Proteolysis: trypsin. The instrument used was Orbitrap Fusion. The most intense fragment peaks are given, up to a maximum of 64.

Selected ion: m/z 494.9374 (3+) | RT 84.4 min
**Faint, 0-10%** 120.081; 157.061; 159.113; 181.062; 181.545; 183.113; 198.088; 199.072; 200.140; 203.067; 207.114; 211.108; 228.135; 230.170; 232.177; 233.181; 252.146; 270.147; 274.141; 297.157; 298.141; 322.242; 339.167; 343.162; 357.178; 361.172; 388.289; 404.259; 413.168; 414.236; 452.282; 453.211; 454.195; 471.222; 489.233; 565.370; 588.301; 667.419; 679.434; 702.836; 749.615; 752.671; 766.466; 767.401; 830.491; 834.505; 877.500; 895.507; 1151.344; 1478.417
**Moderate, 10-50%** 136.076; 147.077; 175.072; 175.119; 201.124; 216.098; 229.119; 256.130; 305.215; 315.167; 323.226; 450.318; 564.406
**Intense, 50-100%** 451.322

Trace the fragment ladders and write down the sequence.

The precursor ion (m/z 494.9374, charge 3+) has a neutral mass of 1481.790 Da.

Beginning at water plus a proton (19.018), read the y ions from the C-terminus:
y1 451.322: +432.304 = K(+304.21)
y2 564.406: +113.084 = L/I
y3 679.434: +115.028 = D
y4 766.466: +87.032 = S
y5 895.507: +129.041 = E
Last y ion to MH+: 587.29 = an unassigned stretch

Take a proton (1.007) as the start and read the b series from the N-terminus:
b2 175.072: +174.065 = a gap, perhaps A + C, or S + S
b3 274.141: +99.069 = V
b4 361.172: +87.031 = S
b5 489.233: +128.061 = Q
b6 588.301: +99.068 = V

These singly charged ions give only part of the sequence: (174.065 Da)VSQVESDLK(tmtpro). Each L may be isoleucine.

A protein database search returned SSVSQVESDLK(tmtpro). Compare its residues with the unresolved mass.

174.065 = SS (calculated 174.064)
Total: 1481.790 Da calculated, 1481.790 Da from the precursor.

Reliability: confident, 99%
Peak identities: 147.077 (a2); 157.061 (b2-18); 175.072 (b2); 198.088 (internal SQ-18); 200.140 (internal QV-28); 201.124 (internal VE-28); 203.067 (internal SD); 211.108 (internal VE-18); 216.098 (internal SQ); 228.135 (internal QV); 229.119 (internal VE); 256.130 (b3-18); 274.141 (b3); 297.157 (internal VSQ-18); 305.215 (intact tag); 315.167 (internal VSQ); 339.167 (internal QVE-18); 343.162 (b4-18); 357.178 (internal QVE); 361.172 (b4); 414.236 (internal VSQV); 451.322 (y1); 471.222 (b5-18); 489.233 (b5); 564.406 (y2); 588.301 (b6); 679.434 (y3); 766.466 (y4); 877.500 (y5-18); 895.507 (y5)